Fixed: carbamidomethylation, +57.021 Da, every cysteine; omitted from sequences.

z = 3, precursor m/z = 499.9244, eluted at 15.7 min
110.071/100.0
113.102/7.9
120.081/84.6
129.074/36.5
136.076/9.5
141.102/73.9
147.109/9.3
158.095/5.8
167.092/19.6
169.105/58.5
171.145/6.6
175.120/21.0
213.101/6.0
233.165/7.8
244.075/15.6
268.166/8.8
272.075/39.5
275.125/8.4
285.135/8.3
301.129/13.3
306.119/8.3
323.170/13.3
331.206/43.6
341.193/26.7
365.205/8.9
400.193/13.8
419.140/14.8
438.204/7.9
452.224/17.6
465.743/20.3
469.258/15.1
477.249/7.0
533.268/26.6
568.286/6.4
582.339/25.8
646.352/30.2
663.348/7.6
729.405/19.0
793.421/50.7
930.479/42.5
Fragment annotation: y1 (175.120), y3 (331.206), y5 (533.268), y6 (646.352), y7 (793.421), y8 (930.479), y8++ (465.743), b3 (268.166), b5 (568.286), y1-NH3 (158.095), a2 (141.102), internal HH (275.125), internal HF (285.135), internal YH (301.129), immonium H (110.071), immonium F (120.081), immonium Y (136.076)
Peptide: [+26.0157]-AAVYHHFISDGVR
Posterior probability: 85%
Theoretical neutral mass: 1496.7524 Da; Mass error: -0.7 ppm; Intensity explained: 58%; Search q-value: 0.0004; Taxon: Homo sapiens; Measured neutral mass: 1496.751 Da; Order not shown by the fragments: A1-V3, Y4-H5, S9-D10, G11-V12

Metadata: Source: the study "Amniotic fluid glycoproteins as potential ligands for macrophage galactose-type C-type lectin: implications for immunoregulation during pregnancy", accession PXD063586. Sample species: Homo sapiens. The study tests whether human amniotic fluid glycoproteins bind the macrophage galactose-type C-type lectin (MGL, CLEC10A), a possible immunoregulatory route during pregnancy. Amniotic fluid proteins were isolated by MGL pull-down and by the GalNAc-binding lectins WFL and VVL, and identified by LC-MS/MS. MGL-isolated proteins were also separated by gel into fractions. Recorded for this sample: material: amniotic fluid. Cleaved with trypsin. Data were collected on Orbitrap Exploris 480.